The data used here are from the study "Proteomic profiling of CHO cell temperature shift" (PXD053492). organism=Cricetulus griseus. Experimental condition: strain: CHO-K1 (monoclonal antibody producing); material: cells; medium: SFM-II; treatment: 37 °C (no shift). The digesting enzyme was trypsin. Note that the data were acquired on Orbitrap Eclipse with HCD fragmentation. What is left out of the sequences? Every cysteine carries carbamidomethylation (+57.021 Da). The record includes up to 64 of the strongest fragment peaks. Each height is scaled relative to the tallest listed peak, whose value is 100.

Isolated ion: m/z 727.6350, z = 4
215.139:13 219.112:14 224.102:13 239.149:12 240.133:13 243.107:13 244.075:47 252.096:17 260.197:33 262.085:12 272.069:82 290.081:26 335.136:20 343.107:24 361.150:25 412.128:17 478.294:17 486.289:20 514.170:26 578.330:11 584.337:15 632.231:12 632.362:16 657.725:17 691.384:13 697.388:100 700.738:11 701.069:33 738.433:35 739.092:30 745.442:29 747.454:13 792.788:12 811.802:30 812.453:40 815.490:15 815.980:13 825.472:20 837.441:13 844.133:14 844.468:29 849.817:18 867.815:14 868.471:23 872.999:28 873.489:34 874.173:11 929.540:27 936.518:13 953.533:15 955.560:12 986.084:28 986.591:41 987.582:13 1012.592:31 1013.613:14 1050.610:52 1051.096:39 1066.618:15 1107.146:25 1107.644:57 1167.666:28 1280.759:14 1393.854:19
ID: ECANGYLELLDHVLLTLQKPNPELK
Match probability: 0.99
Modifications: only the fixed ones | Calculated mass: 2906.5212 Da | Precursor mass error: -3.5 ppm | Cleavages seen: 19 of 24 | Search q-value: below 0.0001 | Observed mass: 2906.511 Da | Residues whose order the peaks leave open: E1-C2, H12-V13, P20-N21, P22-E23, L24-K25
Fragment matches:
215.139 13 int(LT)
219.112 14 unassigned
224.102 13 unassigned
239.149 12 unassigned
240.133 13 unassigned
243.107 13 int(ANG)
244.075 47 unassigned
252.096 17 unassigned
260.197 33 y_2
262.085 12 a_2
272.069 82 b_2-H2O
290.081 26 b_2
335.136 20 int(NGY)
343.107 24 b_3-H2O
361.150 25 unassigned
412.128 17 unassigned
478.294 17 unassigned
486.289 20 y_4
514.170 26 b_5-H2O
578.330 11 unassigned
584.337 15 y_10^2+
632.231 12 unassigned
632.362 16 y_11-NH3^2+
657.725 17 y_17^3+
691.384 13 unassigned
697.388 100 y_6
700.738 11 y_18^3+
701.069 33 unassigned
738.433 35 y_19^3+
739.092 30 unassigned
745.442 29 unassigned
747.454 13 unassigned
792.788 12 y_20^3+
811.802 30 y_21^3+
812.453 40 unassigned
815.490 15 y_14^2+
815.980 13 unassigned
825.472 20 y_7
837.441 13 unassigned
844.133 14 unassigned
844.468 29 unassigned
849.817 18 y_22^3+
867.815 14 unassigned
868.471 23 unassigned
872.999 28 y_15^2+
873.489 34 y_23^3+
874.173 11 unassigned
929.540 27 y_16^2+
936.518 13 y_8-NH3
953.533 15 y_8
955.560 12 unassigned
986.084 28 y_17^2+
986.591 41 y_17^2+ isotope
987.582 13 unassigned
1012.592 31 unassigned
1013.613 14 unassigned
1050.610 52 y_18^2+
1051.096 39 unassigned
1066.618 15 y_9
1107.146 25 y_19^2+
1107.644 57 y_19^2+ isotope
1167.666 28 y_10
1280.759 14 y_11
1393.854 19 y_12